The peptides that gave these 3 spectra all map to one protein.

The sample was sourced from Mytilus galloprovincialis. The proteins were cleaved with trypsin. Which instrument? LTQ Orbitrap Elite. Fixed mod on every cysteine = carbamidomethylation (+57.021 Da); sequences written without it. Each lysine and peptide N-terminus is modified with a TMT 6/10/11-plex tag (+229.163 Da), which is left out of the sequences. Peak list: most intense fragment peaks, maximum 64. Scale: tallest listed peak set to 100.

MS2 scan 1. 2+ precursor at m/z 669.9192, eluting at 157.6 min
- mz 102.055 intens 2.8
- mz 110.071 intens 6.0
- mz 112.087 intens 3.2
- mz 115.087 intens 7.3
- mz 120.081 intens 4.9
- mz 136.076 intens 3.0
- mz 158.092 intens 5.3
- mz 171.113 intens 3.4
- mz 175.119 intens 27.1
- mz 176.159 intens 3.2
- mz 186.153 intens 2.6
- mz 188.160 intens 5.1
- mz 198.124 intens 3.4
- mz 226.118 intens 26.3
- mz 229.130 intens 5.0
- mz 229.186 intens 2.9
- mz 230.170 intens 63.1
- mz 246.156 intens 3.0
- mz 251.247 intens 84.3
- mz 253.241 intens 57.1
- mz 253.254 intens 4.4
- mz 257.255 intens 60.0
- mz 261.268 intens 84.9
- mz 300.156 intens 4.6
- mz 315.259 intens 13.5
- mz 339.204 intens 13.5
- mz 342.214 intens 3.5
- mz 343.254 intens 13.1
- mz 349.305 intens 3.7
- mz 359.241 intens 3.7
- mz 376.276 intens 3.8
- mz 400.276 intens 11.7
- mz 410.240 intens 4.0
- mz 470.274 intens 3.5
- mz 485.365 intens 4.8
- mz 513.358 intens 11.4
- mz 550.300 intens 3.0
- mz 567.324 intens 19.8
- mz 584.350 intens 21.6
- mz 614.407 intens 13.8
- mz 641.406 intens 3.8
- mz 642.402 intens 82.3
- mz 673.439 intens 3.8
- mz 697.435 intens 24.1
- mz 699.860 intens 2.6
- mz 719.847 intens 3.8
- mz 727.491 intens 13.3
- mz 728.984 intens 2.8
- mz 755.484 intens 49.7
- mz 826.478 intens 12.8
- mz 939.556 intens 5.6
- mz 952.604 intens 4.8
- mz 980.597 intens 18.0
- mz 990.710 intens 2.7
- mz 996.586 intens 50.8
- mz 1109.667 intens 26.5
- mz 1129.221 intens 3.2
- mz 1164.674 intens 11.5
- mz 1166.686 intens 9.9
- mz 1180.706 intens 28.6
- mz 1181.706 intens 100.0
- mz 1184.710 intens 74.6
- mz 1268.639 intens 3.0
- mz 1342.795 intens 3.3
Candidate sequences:
1. LGLEIPQLAR 0.99
Explained peaks: 102.06: immonium E, 112.09: immonium R-NH3, 158.09: y1-NH3, 175.12: y1, 229.13: y2-NH3, 230.17: whole tag, 246.16: y2, 300.16: int(GLE), 315.26: a1, 339.20: int(IPQ), 342.21: y3-NH3, 343.25: b1, 359.24: y3, 400.28: b2, 410.24: int(PQLA), 470.27: y4-NH3, 485.37: a3, 513.36: b3, 567.32: y5-NH3, 584.35: y5, 614.41: a4, 642.40: b4, 697.44: y6, 727.49: a5, 755.48: b5, 826.48: y7, 939.56: y8, 952.60: a7, 980.60: b7, 996.59: y9

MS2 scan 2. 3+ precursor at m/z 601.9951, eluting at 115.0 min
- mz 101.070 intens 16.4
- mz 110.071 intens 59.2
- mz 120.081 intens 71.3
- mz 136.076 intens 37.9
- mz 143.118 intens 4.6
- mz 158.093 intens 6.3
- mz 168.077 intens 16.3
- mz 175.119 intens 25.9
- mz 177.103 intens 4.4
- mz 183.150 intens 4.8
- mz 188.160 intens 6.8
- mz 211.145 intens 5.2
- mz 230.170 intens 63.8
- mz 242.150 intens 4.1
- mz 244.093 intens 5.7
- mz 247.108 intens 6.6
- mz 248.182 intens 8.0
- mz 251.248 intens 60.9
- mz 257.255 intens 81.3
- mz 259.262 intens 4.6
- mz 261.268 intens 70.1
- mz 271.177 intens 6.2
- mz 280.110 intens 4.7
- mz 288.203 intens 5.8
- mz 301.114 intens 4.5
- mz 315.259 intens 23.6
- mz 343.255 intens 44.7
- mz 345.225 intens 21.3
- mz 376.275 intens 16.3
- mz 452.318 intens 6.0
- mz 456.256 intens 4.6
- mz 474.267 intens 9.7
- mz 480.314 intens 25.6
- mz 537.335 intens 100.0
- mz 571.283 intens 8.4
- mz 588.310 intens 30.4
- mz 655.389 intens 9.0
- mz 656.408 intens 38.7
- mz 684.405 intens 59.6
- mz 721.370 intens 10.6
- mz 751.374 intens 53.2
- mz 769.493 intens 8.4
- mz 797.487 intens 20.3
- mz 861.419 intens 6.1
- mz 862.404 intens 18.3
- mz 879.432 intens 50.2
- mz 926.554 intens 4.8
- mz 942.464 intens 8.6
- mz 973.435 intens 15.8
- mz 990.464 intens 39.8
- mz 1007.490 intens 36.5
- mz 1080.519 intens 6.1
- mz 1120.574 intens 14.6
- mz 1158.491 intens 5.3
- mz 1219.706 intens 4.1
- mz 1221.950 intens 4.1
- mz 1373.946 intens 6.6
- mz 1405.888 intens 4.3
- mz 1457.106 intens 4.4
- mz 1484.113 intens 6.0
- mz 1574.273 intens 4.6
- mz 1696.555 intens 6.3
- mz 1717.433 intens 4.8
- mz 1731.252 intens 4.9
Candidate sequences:
1. LHGFLQQYNEGIR 0.99
Explained peaks: 101.07: immonium Q, 110.07: immonium H, 120.08: immonium F, 136.08: immonium Y, 158.09: y1-NH3, 175.12: y1, 230.17: whole tag, 242.15: int(LQ), 244.09: int(NE), 271.18: y2-NH3, 288.20: y2, 301.11: int(NEG), 315.26: a1, 343.26: b1, 345.23: y3, 452.32: a2, 456.26: y4-H2O, 474.27: y4, 480.31: b2, 537.34: b3, 571.28: y5-NH3, 588.31: y5, 656.41: a4, 684.41: b4, 721.37: b10-H2O++, 751.37: y6, 769.49: a5, 797.49: b5, 861.42: y7-H2O, 862.40: y7-NH3, 879.43: y7, 990.46: y8-NH3, 1007.49: y8, 1120.57: y9

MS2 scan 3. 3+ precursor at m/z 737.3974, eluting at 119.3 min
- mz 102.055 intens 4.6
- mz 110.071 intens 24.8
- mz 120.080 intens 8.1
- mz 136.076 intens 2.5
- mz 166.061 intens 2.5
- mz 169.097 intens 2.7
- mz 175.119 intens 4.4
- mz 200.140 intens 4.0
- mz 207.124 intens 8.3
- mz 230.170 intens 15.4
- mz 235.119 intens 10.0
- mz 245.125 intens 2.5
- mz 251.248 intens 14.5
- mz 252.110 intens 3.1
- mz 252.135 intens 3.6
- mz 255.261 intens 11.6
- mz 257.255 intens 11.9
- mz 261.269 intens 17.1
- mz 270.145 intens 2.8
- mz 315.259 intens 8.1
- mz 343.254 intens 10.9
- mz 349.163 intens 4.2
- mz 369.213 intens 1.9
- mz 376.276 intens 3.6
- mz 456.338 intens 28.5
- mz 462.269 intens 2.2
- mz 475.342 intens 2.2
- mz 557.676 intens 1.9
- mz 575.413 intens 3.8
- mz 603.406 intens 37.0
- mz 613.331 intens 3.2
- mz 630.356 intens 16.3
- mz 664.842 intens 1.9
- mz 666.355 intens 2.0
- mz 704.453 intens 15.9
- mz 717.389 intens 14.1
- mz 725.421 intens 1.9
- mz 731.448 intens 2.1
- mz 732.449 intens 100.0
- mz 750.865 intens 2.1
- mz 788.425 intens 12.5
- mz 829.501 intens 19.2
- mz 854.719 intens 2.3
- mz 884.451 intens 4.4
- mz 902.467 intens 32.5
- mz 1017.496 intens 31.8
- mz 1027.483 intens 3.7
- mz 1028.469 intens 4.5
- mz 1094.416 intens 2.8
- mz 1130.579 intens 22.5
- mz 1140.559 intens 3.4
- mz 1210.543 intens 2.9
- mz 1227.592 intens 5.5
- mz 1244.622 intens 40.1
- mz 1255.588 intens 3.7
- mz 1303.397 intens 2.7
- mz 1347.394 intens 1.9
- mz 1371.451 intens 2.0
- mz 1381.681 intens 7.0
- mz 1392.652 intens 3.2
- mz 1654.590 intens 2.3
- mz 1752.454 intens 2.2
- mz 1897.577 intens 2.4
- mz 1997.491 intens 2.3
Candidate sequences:
1. IIFEPHNIDNASPATVSR 0.99
Explained peaks: 102.06: immonium E, 110.07: immonium H, 120.08: immonium F, 169.10: int(PA), 175.12: y1, 207.12: int(PH-CO), 230.17: whole tag, 235.12: int(PH), 245.13: y2-NH3, 252.11: int(HN), 252.14: int(PAT-H2O), 270.15: int(PAT), 315.26: a1, 343.25: b1, 349.16: int(PHN), 369.21: int(PATV), 456.34: b2, 462.27: y4, 575.41: a3, 603.41: b3, 613.33: y6-NH3, 630.36: y6, 704.45: a4, 717.39: y7, 732.45: b4, 788.43: y8, 829.50: b5, 884.45: y9-H2O, 902.47: y9, 1017.50: y10, 1130.58: y11, 1227.59: y12-NH3, 1244.62: y12, 1381.68: y13

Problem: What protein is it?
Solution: Dynein heavy chain, axonemal (MGAL_10B002493, A0A8B6FN07).